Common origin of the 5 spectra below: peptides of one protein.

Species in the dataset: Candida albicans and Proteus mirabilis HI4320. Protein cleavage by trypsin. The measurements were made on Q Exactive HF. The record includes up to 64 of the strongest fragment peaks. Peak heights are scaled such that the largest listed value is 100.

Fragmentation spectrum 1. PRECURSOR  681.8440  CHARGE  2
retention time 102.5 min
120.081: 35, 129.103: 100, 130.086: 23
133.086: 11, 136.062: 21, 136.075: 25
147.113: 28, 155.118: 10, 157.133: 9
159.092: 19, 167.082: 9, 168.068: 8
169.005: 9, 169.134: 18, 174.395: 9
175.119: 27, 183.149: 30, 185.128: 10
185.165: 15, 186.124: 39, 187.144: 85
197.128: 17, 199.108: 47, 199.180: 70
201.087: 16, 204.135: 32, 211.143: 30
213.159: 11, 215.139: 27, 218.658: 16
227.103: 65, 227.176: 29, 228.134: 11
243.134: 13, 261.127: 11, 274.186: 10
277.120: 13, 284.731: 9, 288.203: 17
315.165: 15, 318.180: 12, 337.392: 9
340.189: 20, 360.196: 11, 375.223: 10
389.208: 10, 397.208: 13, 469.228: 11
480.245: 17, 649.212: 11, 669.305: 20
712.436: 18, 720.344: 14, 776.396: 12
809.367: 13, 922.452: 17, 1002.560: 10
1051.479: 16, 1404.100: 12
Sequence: TIPELEAEFEGK - 99%
Ion assignments: immonium F at 120.08 | y1-H2O at 129.10 | y1-NH3 at 130.09 | y1 at 147.11 | y2-H2O at 186.12 | a2 at 187.14 | b2-H2O at 197.13 | y2 at 204.14 | b2 at 215.14 | y3-H2O at 315.17 | internal IPE at 340.19 | internal PELE at 469.23 | y4 at 480.25 | internal PELEAE at 669.31 | y7 at 809.37 | y8 at 922.45

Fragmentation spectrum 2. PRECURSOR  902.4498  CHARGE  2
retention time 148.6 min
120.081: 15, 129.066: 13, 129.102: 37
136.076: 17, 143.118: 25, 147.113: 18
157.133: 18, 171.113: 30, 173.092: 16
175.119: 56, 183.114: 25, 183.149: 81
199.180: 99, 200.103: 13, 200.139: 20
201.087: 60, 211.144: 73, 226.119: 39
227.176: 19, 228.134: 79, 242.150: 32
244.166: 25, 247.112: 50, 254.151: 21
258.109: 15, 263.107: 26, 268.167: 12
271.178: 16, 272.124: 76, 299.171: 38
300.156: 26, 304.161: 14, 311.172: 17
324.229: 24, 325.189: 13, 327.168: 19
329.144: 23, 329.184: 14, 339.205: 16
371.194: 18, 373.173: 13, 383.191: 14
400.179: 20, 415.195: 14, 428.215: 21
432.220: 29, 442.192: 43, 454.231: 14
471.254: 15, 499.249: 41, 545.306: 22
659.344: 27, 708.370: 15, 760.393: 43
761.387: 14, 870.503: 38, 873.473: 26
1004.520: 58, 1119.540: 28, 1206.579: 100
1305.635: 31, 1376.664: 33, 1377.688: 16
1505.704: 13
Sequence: GAVAEAVSDMLTNIQER - 99%
Ion assignments: b2 at 129.07 | y1 at 175.12 | a3 at 200.14 | b3 at 228.13 | internal AVA at 242.15 | a4 at 271.18 | internal AEA at 272.12 | b4 at 299.17 | internal VAE at 300.16 | y2 at 304.16 | internal LTN-H2O at 311.17 | internal LTN at 329.18 | internal IQE at 371.19 | internal AVSD at 373.17 | y3-NH3 at 415.20 | b5 at 428.22 | y3 at 432.22 | a6 at 471.25 | b6 at 499.25 | y4 at 545.31 | y5 at 659.34 | y6 at 760.39 | y7 at 873.47 | y8 at 1004.52 | y9 at 1119.54 | y10 at 1206.58 | y11 at 1305.64 | y12 at 1376.66 | y13 at 1505.70

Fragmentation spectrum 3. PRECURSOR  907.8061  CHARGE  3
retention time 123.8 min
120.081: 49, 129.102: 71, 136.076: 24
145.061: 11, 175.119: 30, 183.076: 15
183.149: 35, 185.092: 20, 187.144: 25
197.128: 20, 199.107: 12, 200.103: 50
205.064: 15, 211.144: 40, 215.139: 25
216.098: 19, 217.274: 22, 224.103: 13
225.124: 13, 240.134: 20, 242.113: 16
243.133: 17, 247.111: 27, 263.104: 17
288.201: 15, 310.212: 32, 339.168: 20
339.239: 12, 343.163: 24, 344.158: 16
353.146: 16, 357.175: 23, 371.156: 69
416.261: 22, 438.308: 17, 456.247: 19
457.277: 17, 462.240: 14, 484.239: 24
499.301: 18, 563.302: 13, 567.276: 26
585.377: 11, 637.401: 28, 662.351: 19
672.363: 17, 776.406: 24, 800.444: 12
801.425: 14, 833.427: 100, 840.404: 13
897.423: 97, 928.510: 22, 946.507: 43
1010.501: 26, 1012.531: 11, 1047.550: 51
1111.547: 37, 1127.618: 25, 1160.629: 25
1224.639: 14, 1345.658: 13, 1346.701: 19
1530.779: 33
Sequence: AQKPIVFSGAQPSGELTIGNYM[Oxidation]GALR - 99%
Ion assignments: immonium F at 120.08 | immonium Y at 136.08 | y1 at 175.12 | b2-NH3 at 183.08 | b2 at 200.10 | internal SGA at 216.10 | internal PSG-H2O at 224.10 | internal PSG at 242.11 | y2 at 288.20 | internal PIV at 310.21 | internal KPI at 339.24 | internal SGAQ at 344.16 | internal PSGE at 371.16 | y4 at 416.26 | internal KPIV at 438.31 | b9-NH3^2+ at 456.25 | internal PIVF at 457.28 | internal PSGEL at 484.24 | y5-CH4SO at 499.30 | y5 at 563.30 | b6 at 637.40 | y7-CH4SO at 776.41 | y8-CH4SO at 833.43 | y7 at 840.40 | y8 at 897.42 | y9-CH4SO at 946.51 | y9 at 1010.50 | y10-CH4SO at 1047.55 | y10 at 1111.55 | b11 at 1127.62 | y11 at 1224.64 | y13-CH4SO at 1346.70 | y15-CH4SO at 1530.78

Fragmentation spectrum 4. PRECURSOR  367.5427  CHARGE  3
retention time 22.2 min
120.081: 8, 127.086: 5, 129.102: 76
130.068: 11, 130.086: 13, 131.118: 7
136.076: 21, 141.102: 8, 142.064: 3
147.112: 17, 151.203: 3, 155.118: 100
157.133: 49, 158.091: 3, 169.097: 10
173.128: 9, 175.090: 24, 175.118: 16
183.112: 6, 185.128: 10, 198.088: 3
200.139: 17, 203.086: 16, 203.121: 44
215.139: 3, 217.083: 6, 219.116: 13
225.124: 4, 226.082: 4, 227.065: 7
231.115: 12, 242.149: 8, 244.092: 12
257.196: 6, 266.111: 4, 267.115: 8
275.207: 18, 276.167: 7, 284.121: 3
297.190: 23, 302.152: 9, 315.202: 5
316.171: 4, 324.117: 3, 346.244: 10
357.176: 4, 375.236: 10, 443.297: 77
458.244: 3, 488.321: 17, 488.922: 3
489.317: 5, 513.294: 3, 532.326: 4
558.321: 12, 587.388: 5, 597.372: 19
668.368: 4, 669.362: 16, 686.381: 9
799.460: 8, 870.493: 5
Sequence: VMALQDPAKK - 99%
Ion assignments: y1-H2O at 129.10 | y1-NH3 at 130.09 | y1 at 147.11 | a2 at 203.12 | b2 at 231.12 | y2-H2O at 257.20 | y2 at 275.21 | internal DPA at 284.12 | internal PAK at 297.19 | b3 at 302.15 | y3 at 346.24 | internal LQD at 357.18 | y4 at 443.30 | y5 at 558.32 | y6-H2O at 668.37 | y6 at 686.38 | y7 at 799.46 | y8 at 870.49

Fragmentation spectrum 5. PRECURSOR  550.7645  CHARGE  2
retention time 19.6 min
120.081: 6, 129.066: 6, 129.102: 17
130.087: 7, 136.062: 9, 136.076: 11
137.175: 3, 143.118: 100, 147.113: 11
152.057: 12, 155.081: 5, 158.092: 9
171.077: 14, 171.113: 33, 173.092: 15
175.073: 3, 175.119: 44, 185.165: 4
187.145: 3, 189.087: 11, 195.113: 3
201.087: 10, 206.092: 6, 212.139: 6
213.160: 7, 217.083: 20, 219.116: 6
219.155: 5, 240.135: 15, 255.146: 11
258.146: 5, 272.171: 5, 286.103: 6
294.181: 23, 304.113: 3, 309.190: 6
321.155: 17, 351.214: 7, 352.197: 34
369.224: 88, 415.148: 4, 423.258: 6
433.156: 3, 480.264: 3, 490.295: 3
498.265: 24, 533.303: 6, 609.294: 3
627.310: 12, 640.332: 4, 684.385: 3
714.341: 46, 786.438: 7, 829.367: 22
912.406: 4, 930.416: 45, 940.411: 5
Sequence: AVTDSEEPPR - 99%
Ion assignments: a2 at 143.12 | y1-NH3 at 158.09 | b2 at 171.11 | y1 at 175.12 | internal TD-CO at 189.09 | internal PP at 195.11 | internal TD at 217.08 | y2-NH3 at 255.15 | y2 at 272.17 | internal TDS-H2O at 286.10 | internal TDS at 304.11 | y3-H2O at 351.21 | y3-NH3 at 352.20 | y3 at 369.22 | internal TDSE at 433.16 | y4 at 498.27 | y5-H2O at 609.29 | y5 at 627.31 | y6 at 714.34 | y8-H2O at 912.41 | y8 at 930.42

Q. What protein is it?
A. Tryptophan--tRNA ligase (trpS, B4F0B6, Proteus mirabilis).

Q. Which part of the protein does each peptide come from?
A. AQKPIVFSGAQPSGELTIGNYMGALR (9-34), VMALQDPAKK (194-203), AVTDSEEPPR (231-240), TIPELEAEFEGK (265-276), GAVAEAVSDMLTNIQER (283-299).

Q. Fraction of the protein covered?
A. 22% of the protein: 75 of 342 residues.